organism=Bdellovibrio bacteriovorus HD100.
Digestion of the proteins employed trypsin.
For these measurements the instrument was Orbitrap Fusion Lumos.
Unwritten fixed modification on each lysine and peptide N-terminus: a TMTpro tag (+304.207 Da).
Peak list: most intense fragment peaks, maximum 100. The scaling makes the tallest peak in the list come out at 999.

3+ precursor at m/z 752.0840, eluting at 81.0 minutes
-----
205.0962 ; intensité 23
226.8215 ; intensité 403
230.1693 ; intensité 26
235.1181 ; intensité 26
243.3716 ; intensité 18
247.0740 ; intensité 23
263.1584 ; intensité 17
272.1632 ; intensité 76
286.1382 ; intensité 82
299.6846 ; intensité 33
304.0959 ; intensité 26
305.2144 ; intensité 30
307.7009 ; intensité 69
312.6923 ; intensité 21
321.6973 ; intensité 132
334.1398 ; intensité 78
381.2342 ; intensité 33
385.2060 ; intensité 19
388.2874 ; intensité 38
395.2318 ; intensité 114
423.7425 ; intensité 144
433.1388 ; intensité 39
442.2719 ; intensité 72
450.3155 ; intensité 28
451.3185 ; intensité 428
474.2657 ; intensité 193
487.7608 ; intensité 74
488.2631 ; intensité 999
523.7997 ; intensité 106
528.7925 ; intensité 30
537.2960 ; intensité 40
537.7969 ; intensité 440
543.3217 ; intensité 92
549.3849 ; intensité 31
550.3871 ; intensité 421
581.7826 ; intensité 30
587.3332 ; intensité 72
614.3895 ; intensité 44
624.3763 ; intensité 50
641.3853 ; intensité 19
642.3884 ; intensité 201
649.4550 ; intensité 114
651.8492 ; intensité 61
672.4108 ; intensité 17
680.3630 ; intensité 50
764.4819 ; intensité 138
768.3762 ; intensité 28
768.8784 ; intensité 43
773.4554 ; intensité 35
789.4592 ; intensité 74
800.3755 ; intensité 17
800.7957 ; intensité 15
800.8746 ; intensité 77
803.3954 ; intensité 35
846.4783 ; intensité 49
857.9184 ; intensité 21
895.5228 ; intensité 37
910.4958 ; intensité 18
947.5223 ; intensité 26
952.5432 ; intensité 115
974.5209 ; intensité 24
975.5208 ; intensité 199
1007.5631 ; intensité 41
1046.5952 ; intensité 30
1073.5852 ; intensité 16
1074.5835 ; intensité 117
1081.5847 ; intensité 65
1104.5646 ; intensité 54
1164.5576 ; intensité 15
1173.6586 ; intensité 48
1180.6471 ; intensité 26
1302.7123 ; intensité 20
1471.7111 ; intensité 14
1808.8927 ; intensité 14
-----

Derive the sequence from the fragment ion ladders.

Neutral precursor mass: 2253.230 Da, from m/z 752.0840 at charge 3+.

Start at 19.018 (water plus a proton) and follow the y series from the C-terminus:
y1 451.3185: +432.3007 = K(+304.21)
y2 550.3871: +99.0686 = V
y3 649.4550: +99.0679 = V
y4 764.4819: +115.0269 = D
y5 895.5228: +131.0409 = M
y6 952.5432: +57.0204 = G
y7 1081.5847: +129.0415 = E
y8 1180.6471: +99.0624 = V
End of the y ladder to MH+: 1073.59 = an unassigned stretch

From the N-terminus, the b series, with one proton (1.007) as its origin:
b1 442.2719: +441.2646 = H with the terminal +304.21
b2 543.3217: +101.0498 = T
b3 642.3884: +99.0667 = V
b4 789.4592: +147.0708 = F
b5 846.4783: +57.0191 = G
b6 975.5208: +129.0425 = E
b7 1074.5835: +99.0627 = V
b8 1173.6586: +99.0751 = V

This spectrum was matched to HTVFGEVVEGMDVVK, which has a computed mass of 2253.232 Da.

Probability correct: 99%
Fragment ions:
y1 +K: 451.3185
y2 +V: 550.3871
y3 +V: 649.4550
y4 +D: 764.4819
y5 +M: 895.5228
y6 +G: 952.5432
y7 +E: 1081.5847
y8 +V: 1180.6471
b1 +H: 442.2719
b2 +T: 543.3217
b2++: 272.1632
b3 +V: 642.3884
b3++: 321.6973
b4 +F: 789.4592
b4++: 395.2318
b5 +G: 846.4783
b5++: 423.7425
b6 +E: 975.5208
b6++: 488.2631
b7 +V: 1074.5835
b7++: 537.7969
b8 +V: 1173.6586
b8++: 587.3332
b9++ +E: 651.8492
b10++ +G: 680.3630
b12++ +MD: 803.3954
b2-H2O++: 263.1584
b3-H2O: 624.3763
b3-H2O++: 312.6923
b7-H2O++: 528.7925
a3: 614.3895
a6: 947.5223
a7: 1046.5952
int(FG): 205.0962
int(MD): 247.0740
int(GEV): 286.1382
int(GMD): 304.0959
int(FGE): 334.1398
int(GEVV): 385.2060
int(EGMD): 433.1388
whole tag: 305.2144